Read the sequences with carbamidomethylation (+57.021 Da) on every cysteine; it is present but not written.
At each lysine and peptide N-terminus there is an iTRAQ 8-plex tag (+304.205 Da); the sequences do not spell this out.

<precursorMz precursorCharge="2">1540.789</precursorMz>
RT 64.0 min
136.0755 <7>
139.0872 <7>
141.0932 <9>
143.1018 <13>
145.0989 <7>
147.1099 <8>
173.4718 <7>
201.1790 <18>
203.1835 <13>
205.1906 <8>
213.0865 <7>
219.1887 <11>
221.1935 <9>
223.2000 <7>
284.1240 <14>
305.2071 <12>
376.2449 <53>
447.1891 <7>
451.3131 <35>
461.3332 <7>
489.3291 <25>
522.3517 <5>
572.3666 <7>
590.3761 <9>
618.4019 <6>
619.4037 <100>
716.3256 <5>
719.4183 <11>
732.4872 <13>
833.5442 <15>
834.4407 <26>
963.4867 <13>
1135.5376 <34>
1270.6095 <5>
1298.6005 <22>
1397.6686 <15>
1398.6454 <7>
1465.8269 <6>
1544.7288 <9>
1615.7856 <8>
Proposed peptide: ALTEDEGDYVFAPDAYSVTLPAK
Assignment confidence: secure
Modifications: only the fixed ones; Theoretical neutral mass: 3079.5851 Da; Matched intensity: 74%; Bonds covered: 16 of 22; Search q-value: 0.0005; Measured neutral mass: 3079.563 Da
Peak assignments:
136.0755 <7> = Y immonium
139.0872 <7> = ?
141.0932 <9> = ?
143.1018 <13> = ?
145.0989 <7> = ?
147.1099 <8> = ?
173.4718 <7> = ?
201.1790 <18> = ?
203.1835 <13> = ?
205.1906 <8> = ?
213.0865 <7> = int(PD)
219.1887 <11> = ?
221.1935 <9> = ?
223.2000 <7> = ?
284.1240 <14> = int(APD)
305.2071 <12> = ?
376.2449 <53> = b1+
447.1891 <7> = ?
451.3131 <35> = y1+
461.3332 <7> = a2+
489.3291 <25> = b2+
522.3517 <5> = y2+
572.3666 <7> = b3-H2O+
590.3761 <9> = b3+
618.4019 <6> = ?
619.4037 <100> = y3+
716.3256 <5> = ?
719.4183 <11> = b4+
732.4872 <13> = y4+
833.5442 <15> = y5+
834.4407 <26> = b5+
963.4867 <13> = b6+
1135.5376 <34> = b8+
1270.6095 <5> = a9+
1298.6005 <22> = b9+
1397.6686 <15> = b10+
1398.6454 <7> = ?
1465.8269 <6> = y11+
1544.7288 <9> = b11+
1615.7856 <8> = b12+

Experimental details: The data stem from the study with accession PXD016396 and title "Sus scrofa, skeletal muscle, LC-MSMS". The specimen is from Sus scrofa domesticus. Recorded for this sample: run type: fraction series; strain: Duroc x Landrace x Large White crossbred; material: longissimus dorsi skeletal muscle; multiplexed diets: control (1.31% lysine), lysine deficiency (0.83% lysine), lysine rescue, pooled reference; fraction: 12. Peptides were produced with trypsin as the protease. The instrument was Orbitrap Fusion, and the fragmentation method was HCD.